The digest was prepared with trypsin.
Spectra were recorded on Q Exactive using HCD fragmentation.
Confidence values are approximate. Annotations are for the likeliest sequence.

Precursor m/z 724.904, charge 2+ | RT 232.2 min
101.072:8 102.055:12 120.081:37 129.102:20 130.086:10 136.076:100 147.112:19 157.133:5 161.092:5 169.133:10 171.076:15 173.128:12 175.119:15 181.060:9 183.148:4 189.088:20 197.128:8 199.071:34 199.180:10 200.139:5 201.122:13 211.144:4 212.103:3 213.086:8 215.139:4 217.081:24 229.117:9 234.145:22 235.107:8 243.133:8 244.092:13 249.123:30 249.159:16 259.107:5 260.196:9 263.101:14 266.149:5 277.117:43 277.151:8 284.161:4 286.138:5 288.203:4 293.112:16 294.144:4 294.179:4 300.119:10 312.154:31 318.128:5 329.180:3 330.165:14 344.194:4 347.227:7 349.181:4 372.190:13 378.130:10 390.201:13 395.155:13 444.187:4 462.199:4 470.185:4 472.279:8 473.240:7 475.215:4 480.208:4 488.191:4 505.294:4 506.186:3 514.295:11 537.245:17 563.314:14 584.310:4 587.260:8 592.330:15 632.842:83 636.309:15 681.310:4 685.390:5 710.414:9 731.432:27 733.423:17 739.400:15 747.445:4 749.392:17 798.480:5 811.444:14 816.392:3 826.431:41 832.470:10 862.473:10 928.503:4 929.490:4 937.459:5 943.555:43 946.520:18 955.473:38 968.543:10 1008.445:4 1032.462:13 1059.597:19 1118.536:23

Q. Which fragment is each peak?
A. 102.055 = a1; 120.081 = Imm-F; 129.102 = y1-18; 130.086 = y1-17; 147.112 = y1; 249.123 = a2; 259.107 = b2-18; 277.117 = b2; 372.190 = b3-18; 390.201 = b3; 731.432 = y7; 832.470 = y8; 928.503 = y9-18; 929.490 = y9-17; 946.520 = y9; 1059.597 = y10

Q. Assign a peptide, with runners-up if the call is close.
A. EFILNTPTLTATK
ID confidence: confident
Probable co-eluting peptide: ESLYESFSSAISK (2+, m/z 724.35): 217.081 = b2; 234.145 = y2; 330.165 = b3; 347.227 = y3; 505.294 = y5; 592.330 = y6; 739.400 = y7; 826.431 = y8; 955.473 = y9; 1118.536 = y10